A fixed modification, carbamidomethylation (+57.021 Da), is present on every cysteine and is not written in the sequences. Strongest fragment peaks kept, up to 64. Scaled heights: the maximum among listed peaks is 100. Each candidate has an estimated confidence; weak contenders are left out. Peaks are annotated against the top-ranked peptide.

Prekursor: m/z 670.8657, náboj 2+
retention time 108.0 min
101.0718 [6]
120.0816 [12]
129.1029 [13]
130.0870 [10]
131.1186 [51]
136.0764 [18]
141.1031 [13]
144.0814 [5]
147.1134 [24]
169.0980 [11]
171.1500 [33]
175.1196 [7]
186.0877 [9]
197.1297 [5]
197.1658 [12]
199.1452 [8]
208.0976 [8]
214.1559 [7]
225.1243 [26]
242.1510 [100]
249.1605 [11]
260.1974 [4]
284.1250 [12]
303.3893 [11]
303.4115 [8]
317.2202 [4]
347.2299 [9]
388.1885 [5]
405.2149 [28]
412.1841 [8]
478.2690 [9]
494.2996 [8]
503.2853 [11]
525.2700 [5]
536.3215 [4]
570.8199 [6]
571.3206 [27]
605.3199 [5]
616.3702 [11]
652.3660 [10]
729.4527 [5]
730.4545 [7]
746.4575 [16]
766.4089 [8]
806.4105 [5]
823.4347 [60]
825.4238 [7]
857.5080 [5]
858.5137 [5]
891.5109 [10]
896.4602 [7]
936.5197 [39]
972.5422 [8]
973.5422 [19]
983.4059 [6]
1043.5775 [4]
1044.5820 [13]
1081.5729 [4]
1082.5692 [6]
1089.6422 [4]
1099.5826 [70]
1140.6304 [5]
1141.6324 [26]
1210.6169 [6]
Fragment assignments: y1+ at 147.1134; y2+ at 260.1974; y3+ at 347.2299; y4+ at 494.2996; y6+ at 652.3660; y7+ at 766.4089; y8+ at 823.4347; y9+ at 936.5197; y10+ at 1099.5826; b2+ at 242.1510; b3+ at 405.2149; y1-H2O+ at 129.1029; y1-NH3+ at 130.0870; y8-NH3+ at 806.4105; y10-H2O+ at 1081.5729; y11-NH3+ at 1210.6169; y11-H2O++ at 605.3199; b2-NH3+ at 225.1243; b3-NH3+ at 388.1885; a2+ at 214.1559; Imm-Q at 101.0718; Imm-F at 120.0816; Imm-Y at 136.0764; y10-H2O+ iso1 at 1082.5692
Best match: LQYLGNGTFSIK
Assignment confidence: very strong
Formula: C62H97N15O18
Calculated monoisotopic mass: 1339.7136 Da
Mass error: +2.4 ppm
Intensity explained: 52%
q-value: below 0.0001
Residues the ladder does not order: L1-Q2, G7-T8

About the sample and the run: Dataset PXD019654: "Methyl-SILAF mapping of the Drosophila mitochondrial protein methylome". Source organism: Drosophila melanogaster. The protein sample was treated with trypsin for digestion. The technique used to fragment the peptides was HCD.